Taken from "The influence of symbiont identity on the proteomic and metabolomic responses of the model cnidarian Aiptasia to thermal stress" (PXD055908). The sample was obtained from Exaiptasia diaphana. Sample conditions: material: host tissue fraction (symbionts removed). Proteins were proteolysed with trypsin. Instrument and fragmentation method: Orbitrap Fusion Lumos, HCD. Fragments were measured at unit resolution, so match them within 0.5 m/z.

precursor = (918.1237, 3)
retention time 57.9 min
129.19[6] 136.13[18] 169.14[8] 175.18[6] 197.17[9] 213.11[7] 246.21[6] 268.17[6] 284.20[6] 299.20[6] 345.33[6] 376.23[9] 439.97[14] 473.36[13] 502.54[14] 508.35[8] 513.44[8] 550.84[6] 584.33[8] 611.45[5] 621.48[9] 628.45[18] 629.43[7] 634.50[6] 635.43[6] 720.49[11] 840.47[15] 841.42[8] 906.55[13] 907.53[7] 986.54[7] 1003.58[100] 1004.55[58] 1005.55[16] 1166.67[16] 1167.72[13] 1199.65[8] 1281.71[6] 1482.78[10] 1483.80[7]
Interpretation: KASNGGLPDYPVAGGSDYPGEVLYVAR
Match confidence: 99%
Modifications: none | Elemental formula: C123H186N32O40 | Calculated mass: 2751.3504 Da | Precursor error: -0.4 ppm | Intensity explained: 63% | Bonds covered: 14 of 26 | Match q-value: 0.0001 | Protein: Uncharacterized protein (A0A913Y0X3) | Protein positions: 36-62 | Taxon: Exaiptasia diaphana
Labelled peaks:
175.18: y1
246.21: y2
345.33: y3
508.35: y4
621.48: y5
720.49: y6
906.55: y8
1166.67: y10
1281.71: y11
1482.78: y14
628.45: b7
840.47: b9
550.84: b11 2+
1199.65: b12
611.45: b7-NH3
502.54: b10 2+ or y9 2+
1003.58: y9 or b10
136.13: imm(Y)
629.43: b7 13C
841.42: b9 13C
907.53: y8 13C
1167.72: y10 13C
1483.80: y14 13C